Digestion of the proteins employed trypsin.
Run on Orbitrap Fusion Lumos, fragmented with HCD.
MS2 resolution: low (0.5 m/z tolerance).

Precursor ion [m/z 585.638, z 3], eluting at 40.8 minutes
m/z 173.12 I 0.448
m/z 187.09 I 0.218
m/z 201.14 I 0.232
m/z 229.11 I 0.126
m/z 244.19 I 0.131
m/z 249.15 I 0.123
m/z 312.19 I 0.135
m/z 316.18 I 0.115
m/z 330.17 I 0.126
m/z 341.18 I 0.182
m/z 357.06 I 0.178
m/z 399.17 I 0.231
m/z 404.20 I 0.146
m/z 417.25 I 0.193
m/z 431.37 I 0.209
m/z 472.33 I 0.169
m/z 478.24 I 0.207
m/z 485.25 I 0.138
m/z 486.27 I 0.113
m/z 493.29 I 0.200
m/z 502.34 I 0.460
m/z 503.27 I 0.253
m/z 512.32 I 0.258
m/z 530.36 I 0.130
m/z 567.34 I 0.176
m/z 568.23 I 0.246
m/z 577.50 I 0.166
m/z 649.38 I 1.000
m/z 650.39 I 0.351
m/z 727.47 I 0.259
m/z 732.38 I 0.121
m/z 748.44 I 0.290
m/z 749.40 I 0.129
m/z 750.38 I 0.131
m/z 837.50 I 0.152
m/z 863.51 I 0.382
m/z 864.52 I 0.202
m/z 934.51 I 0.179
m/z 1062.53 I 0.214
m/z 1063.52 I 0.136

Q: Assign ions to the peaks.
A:
431.37  y4
502.34  y5
649.38  y6
748.44  y7
863.51  y8
934.51  y9
1062.53  y11
201.14  b2
316.18  b3
417.25  b4
530.36  b5
750.38  b7
485.25  y5-NH3
399.17  b4-H2O
512.32  b5-H2O
732.38  b7-H2O
173.12  a2
650.39  y6 isotope
749.40  y7 isotope
864.52  y8 isotope
1063.52  y11 isotope

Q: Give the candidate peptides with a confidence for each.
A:
  SLDTIYGAADVFANAVK	99%

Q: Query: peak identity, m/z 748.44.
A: The ion at m/z 748.44 is y7, corresponding to the last 7 residues (VFANAVK), charge 1+.

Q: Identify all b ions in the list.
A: b2, b3, b4, b5 and b7.